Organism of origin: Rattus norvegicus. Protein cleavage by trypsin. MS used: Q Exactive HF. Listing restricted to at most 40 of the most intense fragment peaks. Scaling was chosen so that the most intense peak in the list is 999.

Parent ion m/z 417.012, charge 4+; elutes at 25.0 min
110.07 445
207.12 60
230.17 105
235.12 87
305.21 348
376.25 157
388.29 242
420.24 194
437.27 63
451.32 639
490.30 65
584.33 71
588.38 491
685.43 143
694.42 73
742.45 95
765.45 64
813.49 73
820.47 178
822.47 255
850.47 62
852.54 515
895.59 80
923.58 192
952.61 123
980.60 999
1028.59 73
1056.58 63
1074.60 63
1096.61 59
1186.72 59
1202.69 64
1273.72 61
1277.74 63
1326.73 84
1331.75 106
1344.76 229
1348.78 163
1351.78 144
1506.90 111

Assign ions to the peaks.
451.32 y1 +K[TMTpro], 588.38 y2 +H, 685.43 y3 +P, 742.45 y4 +G, 813.49 y5 +A, 420.24 b1 +[TMTpro]-D, 852.54 b2 +K[TMTpro], 923.58 b3 +A, 980.60 b4 +G, 895.59 a3, 952.61 a4, 207.12 internal PH-CO, 235.12 internal PH, 110.07 Imm-H, 305.21 cleaved tag

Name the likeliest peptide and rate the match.
[TMTpro]-DK[TMTpro]AGPHK[TMTpro] (near certain)